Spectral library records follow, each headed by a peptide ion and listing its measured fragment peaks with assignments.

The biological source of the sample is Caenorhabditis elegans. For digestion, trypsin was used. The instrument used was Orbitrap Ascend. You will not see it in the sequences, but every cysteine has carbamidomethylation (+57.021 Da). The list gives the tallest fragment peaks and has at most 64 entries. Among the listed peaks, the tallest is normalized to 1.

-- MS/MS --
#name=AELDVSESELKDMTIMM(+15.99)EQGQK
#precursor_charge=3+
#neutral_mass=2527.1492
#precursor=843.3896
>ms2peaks
129.102,0.215 "y1-H2O"
143.118,0.356
143.481,0.148
147.113,0.157 "y1"
155.081,0.233
173.092,0.708 "a2"
175.119,0.158
185.165,0.141
201.087,0.725 "b2"
215.139,0.133 "internal TI"
256.202,0.630
258.159,0.185
284.197,0.317
314.170,0.153 "b3"
332.192,0.212 "y3"
357.249,0.133
363.197,0.141
429.198,0.298 "b4"
448.254,0.164
460.251,0.116 "y4"
500.270,0.146
505.276,0.152
510.264,0.126
581.303,0.142
589.294,0.250 "y5"
672.331,0.123 "y6-CH4SO"
728.329,0.117 "y12++"
736.327,0.227 "y6"
765.407,0.129
803.370,0.170 "y7-CH4SO"
833.948,0.732
867.369,0.637 "y7"
887.436,0.130
888.437,0.174
892.914,0.195 "y15++"
957.430,0.208 "y16++"
968.948,0.134 "y17-CH4SO++"
969.447,0.173 "y17-CH4SO++ iso1"
980.453,0.295 "y8"
992.439,0.145 "y17-NH3++"
1000.952,1.000 "y17++"
1024.495,0.169
1025.501,0.242
1050.488,0.381 "y18++"
1058.507,0.117
1075.997,0.177 "y19-CH4SO++"
1081.498,0.294 "y9"
1093.533,0.153
1101.503,0.153
1107.999,0.619 "y19++"
1116.524,0.119
1132.540,0.125 "y20-CH4SO++"
1164.541,0.637 "y20++"
1172.547,0.116
1173.553,0.230
1212.541,0.188 "y10"
1287.563,0.114
1288.577,0.355
1300.598,0.145
1327.570,0.299 "y11"
1399.673,0.114
1400.671,0.212
1401.659,0.687
1434.806,0.267
ID confidence: high

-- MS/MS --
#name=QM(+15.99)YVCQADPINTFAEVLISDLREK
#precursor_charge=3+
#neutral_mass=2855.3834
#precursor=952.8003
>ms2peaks
120.081,0.128 "immonium F"
136.076,0.250 "immonium Y"
143.479,0.133
167.081,0.116
178.050,0.089
183.149,0.172
195.076,0.219
235.144,0.146
258.090,0.109 "b2-H2O"
259.075,0.436 "b2-NH3"
276.101,0.350 "b2"
289.096,0.185 "internal CQ"
325.188,0.152 "internal PIN"
360.134,0.082 "internal CQA"
394.143,0.238
421.154,0.120 "b3-H2O"
422.137,0.810 "b3-NH3"
439.165,0.197 "b3"
458.133,0.084
475.161,0.287 "internal CQAD"
493.211,0.359
520.222,0.193 "b4-H2O"
521.205,0.470 "b4-NH3"
538.232,0.268 "b4"
545.341,0.520 "y4"
636.860,0.086 "y11++"
660.370,0.139 "y5"
681.236,0.104 "b5-NH3"
698.261,0.088 "b5"
701.299,0.115
710.305,0.201
719.311,0.087
747.399,0.822 "y6"
773.383,0.094
817.941,0.150 "y14++"
860.483,0.650 "y7"
880.334,0.194 "b7-NH3"
914.501,0.082 "y16-NH3++"
914.999,0.101 "y16-NH3++ iso1"
923.009,1.000 "y16++"
925.800,0.150
930.372,0.094
941.449,0.085
946.798,0.866 "precursor-H2O+++"
973.567,0.733 "y8"
980.524,0.543 "y17++"
994.375,0.300 "b8-H2O"
1012.383,0.279 "b8"
1016.041,0.628 "y18++"
1071.560,0.180 "y19-NH3++"
1072.646,0.326 "y9"
1080.072,0.292 "y19++"
1151.576,0.161 "y20-NH3++"
1160.086,0.954 "y20++"
1201.680,0.358 "y10"
1204.518,0.107 "b10-H2O"
1209.623,0.208 "y21++"
1272.716,0.544 "y11"
1291.153,0.292 "y22++"
1291.653,0.507 "y22++ iso1"
1419.786,0.272 "y12"
1520.837,0.179 "y13"
1634.875,0.268 "y14"
1845.010,0.278 "y16"
ID confidence: high

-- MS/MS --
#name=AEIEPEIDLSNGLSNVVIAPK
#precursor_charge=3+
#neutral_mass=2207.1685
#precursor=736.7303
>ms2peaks
136.076,0.548
147.113,0.086 "y1"
173.092,0.235 "a2"
175.119,0.075
201.087,0.476 "b2"
201.123,0.084
215.139,0.098
227.103,0.165
243.134,0.326
244.166,0.544 "y2"
249.160,0.136
289.162,0.068
314.171,0.271 "b3"
315.202,0.653 "y3"
340.186,0.100 "internal IEP"
358.161,0.209 "internal EID"
390.209,0.139
406.197,0.074
415.218,0.101 "a4"
428.287,0.210 "y4"
443.214,0.371 "b4"
447.231,1.000
455.215,0.288 "internal PEID"
515.711,0.175
521.224,0.125
527.355,0.276 "y5"
546.299,0.935
568.299,0.081 "internal PEIDL"
597.242,0.148
626.424,0.111 "y6"
641.253,0.069
653.785,0.133
659.384,0.270
669.307,0.083 "b6"
740.467,0.241 "y7"
774.411,0.594
782.393,0.230 "b7"
788.288,0.305
826.392,0.145
827.498,0.930 "y8"
841.416,0.088
874.482,0.120 "y17-H2O++"
874.980,0.188 "y17-NH3++"
883.490,0.312 "y17++"
885.445,0.091
897.420,0.182 "b8"
901.369,0.222
903.454,0.872
940.582,0.120 "y9"
997.604,0.278 "y10"
1010.502,0.107 "b9"
1013.394,0.094
1016.537,0.264
1030.415,0.755
1111.647,0.188 "y11"
1176.456,0.115
1179.600,0.241
1181.652,0.082 "y12-NH3"
1193.477,0.551
1198.679,0.177 "y12"
1239.622,0.091
1268.601,0.207 "b12"
1306.562,0.096
1550.634,0.221
ID confidence: high

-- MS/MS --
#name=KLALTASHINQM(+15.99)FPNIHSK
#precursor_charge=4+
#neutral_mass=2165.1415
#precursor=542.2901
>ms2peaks
110.071,0.117 "immonium H"
120.081,0.474 "immonium F"
129.102,0.423 "y1-H2O"
136.076,0.051
143.118,0.064
143.479,0.054
147.113,0.071 "y1"
157.134,0.113
175.119,0.066
185.128,0.077
199.181,0.047
201.123,0.085
212.103,0.060
227.176,0.053
228.171,0.053
229.118,0.063
234.145,0.069 "y2"
316.150,0.100
348.195,0.211 "y6++"
371.204,0.128 "y3"
418.216,0.051
429.234,0.164
442.237,0.051 "b12+++"
442.569,0.114
462.247,0.071 "internal PNIH"
466.251,0.054
466.919,0.045
484.287,0.051 "y4"
514.325,0.060
525.309,0.079 "b10++"
525.804,0.140
526.542,0.068
526.795,0.091
533.828,0.054
534.321,0.122
536.284,0.048
538.040,0.061 "precursor-NH3++++"
538.285,0.222
538.535,0.187
580.827,0.060 "b11-NH3++"
581.318,0.072
589.341,0.131 "b11++"
589.831,0.509
598.333,0.114 "y5"
631.346,0.057
642.330,0.146 "y17+++"
654.836,0.084
662.855,0.103 "b12++"
663.349,0.339
677.372,0.056 "y6-H2O"
680.352,0.058
684.852,0.063
685.353,0.117
694.389,0.056
695.384,1.000 "y6"
698.872,0.138
736.885,0.053
756.386,0.145
835.424,0.050
842.449,0.146 "y7"
853.475,0.053
871.424,0.077
878.449,0.047
927.964,0.053
ID confidence: high